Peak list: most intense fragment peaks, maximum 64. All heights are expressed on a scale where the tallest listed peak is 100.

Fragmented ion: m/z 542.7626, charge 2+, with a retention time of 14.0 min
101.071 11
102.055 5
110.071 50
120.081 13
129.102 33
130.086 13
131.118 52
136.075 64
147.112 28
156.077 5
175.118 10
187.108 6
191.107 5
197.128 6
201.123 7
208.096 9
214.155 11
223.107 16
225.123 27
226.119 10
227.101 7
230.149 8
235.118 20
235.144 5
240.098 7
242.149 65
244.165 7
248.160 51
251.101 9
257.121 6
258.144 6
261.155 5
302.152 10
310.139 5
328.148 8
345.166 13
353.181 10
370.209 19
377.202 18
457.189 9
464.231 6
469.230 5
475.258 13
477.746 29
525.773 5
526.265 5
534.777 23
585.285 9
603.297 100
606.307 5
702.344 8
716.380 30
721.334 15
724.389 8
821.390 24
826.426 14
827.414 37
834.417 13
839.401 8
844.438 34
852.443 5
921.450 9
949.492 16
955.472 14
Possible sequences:
1. YSIDESAATK, 0.99
Modified residues: none; Cleavages seen: 6 of 9; Precursor neutral mass: 1083.511 Da; Residues whose order the peaks leave open: E5-A8
Interpreted peaks:
- 136.075: immonium Y
- 248.160: y2
- 129.102: y1-H2O
- 147.112: y1
- 223.107: a2
- 721.334: y7
- 130.086: y1-NH3
- 834.417: y8
- 251.101: b2
- 921.450: y9
- 230.149: y2-H2O
- 606.307: y6
- 102.055: immonium E
Probable co-eluting peptide: LQQLPETEK (2+, m/z 543.30): b2 242.149, b3 370.209, y3 377.202, y5 603.297, y6 716.380, y7 844.438

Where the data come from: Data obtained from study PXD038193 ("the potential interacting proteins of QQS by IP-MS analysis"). Species: Arabidopsis thaliana. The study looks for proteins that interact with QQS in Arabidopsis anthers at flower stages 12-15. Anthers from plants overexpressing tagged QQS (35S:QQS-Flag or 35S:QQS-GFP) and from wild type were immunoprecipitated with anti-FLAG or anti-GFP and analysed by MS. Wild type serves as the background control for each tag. Proteins were digested with trypsin. Measured on LTQ (HCD).